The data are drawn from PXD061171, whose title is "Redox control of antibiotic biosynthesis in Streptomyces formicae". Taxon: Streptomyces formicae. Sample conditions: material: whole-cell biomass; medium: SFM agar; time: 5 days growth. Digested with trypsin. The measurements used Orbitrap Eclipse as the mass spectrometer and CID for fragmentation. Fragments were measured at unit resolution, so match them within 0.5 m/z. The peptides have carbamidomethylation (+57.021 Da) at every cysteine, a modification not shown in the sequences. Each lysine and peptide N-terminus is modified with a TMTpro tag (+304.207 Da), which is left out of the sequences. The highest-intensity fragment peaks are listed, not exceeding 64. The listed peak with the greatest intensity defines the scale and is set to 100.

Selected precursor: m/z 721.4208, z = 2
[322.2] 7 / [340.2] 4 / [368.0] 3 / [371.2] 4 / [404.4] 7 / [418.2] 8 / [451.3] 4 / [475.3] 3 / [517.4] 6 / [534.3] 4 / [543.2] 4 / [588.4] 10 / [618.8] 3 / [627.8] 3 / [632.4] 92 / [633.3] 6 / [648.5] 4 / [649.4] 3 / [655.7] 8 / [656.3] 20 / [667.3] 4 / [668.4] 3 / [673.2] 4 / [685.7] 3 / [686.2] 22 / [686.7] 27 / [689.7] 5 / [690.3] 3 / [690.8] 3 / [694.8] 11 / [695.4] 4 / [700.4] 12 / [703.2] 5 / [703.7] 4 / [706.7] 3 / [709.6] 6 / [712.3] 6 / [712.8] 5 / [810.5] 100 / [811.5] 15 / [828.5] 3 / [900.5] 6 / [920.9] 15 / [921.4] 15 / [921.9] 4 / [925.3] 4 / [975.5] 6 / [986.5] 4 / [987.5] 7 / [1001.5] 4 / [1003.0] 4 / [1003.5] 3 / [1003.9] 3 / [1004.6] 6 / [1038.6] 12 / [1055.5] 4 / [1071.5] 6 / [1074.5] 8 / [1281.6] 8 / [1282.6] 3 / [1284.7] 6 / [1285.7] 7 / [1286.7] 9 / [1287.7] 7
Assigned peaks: y3+ at 371.2, b1+ at 404.4, b2+ at 517.4, b3+ at 632.4, b3+ isotope at 633.3, y6-H2O+ at 695.4, y7+ at 810.5, y7+ isotope at 811.5, b5+ at 828.5, y9+ at 1038.6, b7+ at 1071.5
Peptide candidates: {"VLDPVNEPVR": 0.99}
PTMs: only the fixed ones; Molecular formula: C58[13C]7H109N15[15N]2O19; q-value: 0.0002; Organism: Streptomyces formicae